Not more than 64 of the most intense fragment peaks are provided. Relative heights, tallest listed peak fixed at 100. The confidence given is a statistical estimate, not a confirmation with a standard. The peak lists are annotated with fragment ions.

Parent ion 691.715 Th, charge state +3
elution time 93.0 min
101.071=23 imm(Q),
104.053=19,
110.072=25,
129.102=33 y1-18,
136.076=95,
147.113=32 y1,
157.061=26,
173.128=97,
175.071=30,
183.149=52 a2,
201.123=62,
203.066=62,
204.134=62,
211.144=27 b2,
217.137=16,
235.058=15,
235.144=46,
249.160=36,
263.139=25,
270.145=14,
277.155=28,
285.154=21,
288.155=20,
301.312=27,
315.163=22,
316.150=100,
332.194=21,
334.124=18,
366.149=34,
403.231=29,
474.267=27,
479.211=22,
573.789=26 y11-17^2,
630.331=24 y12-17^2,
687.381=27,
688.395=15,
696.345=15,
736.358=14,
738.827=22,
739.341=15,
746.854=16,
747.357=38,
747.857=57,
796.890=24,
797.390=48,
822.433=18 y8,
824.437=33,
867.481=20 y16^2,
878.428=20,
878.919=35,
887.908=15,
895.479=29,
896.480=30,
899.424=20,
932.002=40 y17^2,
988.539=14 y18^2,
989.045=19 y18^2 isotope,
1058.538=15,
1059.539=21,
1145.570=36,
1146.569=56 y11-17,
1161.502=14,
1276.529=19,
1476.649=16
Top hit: PLETLSRIVNQPSSLFGSK - medium

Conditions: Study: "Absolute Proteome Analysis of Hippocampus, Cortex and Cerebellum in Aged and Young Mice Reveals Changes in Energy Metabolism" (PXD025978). Sample: Mus musculus. Conditions of this sample: strain: C57BL/10J; extract: SDS lysate, MED FASP LysC and trypsin digest. Peptides were produced with trypsin as the protease. Instrument used: Q Exactive HF. Fragmentation used: HCD.